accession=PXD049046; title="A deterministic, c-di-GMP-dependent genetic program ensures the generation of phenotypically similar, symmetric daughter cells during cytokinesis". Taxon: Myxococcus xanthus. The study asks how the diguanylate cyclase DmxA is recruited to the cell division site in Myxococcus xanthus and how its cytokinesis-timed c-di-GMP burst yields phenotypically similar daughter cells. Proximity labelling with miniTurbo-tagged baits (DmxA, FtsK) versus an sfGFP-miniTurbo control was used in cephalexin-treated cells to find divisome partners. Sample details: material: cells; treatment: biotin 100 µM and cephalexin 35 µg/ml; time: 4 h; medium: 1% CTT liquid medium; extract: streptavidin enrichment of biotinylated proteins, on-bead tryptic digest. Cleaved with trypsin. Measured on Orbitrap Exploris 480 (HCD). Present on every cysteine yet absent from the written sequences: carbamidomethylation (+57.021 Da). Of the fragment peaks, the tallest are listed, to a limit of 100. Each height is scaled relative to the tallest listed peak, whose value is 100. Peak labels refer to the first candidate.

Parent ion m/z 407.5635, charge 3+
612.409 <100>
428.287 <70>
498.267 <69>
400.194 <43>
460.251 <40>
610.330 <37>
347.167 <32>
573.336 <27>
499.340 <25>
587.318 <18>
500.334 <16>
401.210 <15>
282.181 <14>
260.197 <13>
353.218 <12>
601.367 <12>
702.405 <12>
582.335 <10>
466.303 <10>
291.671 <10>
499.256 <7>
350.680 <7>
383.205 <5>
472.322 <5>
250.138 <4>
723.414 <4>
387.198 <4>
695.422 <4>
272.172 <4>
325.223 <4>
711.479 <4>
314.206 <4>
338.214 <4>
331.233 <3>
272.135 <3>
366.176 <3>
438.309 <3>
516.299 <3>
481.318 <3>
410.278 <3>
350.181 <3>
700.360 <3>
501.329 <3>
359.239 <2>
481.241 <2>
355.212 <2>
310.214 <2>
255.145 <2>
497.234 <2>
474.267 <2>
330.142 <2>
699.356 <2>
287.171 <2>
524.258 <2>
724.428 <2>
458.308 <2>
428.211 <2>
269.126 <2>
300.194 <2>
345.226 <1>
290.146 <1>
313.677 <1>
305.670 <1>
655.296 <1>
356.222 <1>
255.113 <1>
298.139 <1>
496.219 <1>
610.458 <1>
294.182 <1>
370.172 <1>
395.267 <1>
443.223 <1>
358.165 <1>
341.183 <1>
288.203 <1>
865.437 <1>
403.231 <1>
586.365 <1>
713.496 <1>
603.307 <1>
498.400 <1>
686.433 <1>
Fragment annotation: y(2) = 272.17, y(3) = 401.21, y(4) = 498.27, y(6) = 724.43, b(2) = 272.14, b(3) = 400.19, b(5) = 610.33, b(5)(2+) = 305.67, b(6) = 723.41, y(2)-NH3 = 255.15, y(3)-H2O = 383.21, y(4)-NH3 = 481.24, a(5) = 582.34, a(6) = 695.42
Candidate sequences:
- DRQPLIPERP (99%)
Theoretical neutral mass: 1219.6673 Da
Mass error: +1.1 ppm
Backbone bonds with an ion: 7 of 9
Organism: Myxococcus xanthus
Stretches of unproven order: D1-R2, R9-P10